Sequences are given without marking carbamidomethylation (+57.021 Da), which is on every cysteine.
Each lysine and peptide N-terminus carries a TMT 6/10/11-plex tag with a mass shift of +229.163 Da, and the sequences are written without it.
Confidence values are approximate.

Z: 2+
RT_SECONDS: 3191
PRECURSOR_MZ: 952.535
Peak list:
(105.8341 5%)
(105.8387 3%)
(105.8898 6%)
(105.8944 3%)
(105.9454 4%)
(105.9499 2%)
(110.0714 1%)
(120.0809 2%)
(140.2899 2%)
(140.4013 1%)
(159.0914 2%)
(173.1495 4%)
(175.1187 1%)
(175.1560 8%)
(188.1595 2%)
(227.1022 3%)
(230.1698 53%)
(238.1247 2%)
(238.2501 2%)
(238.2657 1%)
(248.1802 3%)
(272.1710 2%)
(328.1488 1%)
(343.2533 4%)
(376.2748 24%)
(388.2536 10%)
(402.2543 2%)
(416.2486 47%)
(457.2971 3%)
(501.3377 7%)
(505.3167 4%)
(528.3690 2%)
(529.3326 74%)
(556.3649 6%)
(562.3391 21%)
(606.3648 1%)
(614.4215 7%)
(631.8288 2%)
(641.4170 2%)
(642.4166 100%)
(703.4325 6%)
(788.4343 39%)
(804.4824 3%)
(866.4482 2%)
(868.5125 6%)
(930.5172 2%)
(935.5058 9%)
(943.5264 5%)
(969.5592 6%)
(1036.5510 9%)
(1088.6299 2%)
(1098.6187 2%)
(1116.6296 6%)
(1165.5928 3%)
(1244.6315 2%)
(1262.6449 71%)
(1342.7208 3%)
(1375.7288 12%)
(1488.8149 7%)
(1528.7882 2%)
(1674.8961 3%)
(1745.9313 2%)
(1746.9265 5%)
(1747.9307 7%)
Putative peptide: WLLPETFPEGEK (99%)
Mods: only the fixed ones
Molecular formula: C85[13C]8H140N16[15N]2O24
Calculated monoisotopic mass: 1903.0497 Da
Explained intensity: 84%
Bonds covered: 10 of 11
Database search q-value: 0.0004
Precursor neutral mass: 1903.055 Da
Peptide ends: one end was not made by the enzyme
Residues the ladder does not order: P8-E9
Assigned peaks: 376.2748 -> y1, 505.3167 -> y2, 562.3391 -> y3, 788.4343 -> y5, 935.5058 -> y6, 1036.5510 -> y7, 1165.5928 -> y8, 1262.6449 -> y9, 631.8288 -> y9++, 1375.7288 -> y10, 1488.8149 -> y11, 416.2486 -> b1, 529.3326 -> b2, 642.4166 -> b3, 868.5125 -> b5, 969.5592 -> b6, 1116.6296 -> b7, 1342.7208 -> b9, 1528.7882 -> b11, 1244.6315 -> y9-H2O, 1098.6187 -> b7-H2O, 388.2536 -> a1, 501.3377 -> a2, 614.4215 -> a3, 1088.6299 -> a7, 943.5264 -> prec-H2O++, 227.1022 -> internal-PE, 328.1488 -> internal-PET, 120.0809 -> immonium F, 159.0914 -> immonium W, 230.1698 -> whole tag

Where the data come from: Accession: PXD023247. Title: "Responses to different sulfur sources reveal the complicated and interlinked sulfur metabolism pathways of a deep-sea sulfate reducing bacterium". Sample from Oceanidesulfovibrio marinus. Protease used: trypsin. The instrument was Q Exactive Plus, and the fragmentation method was HCD.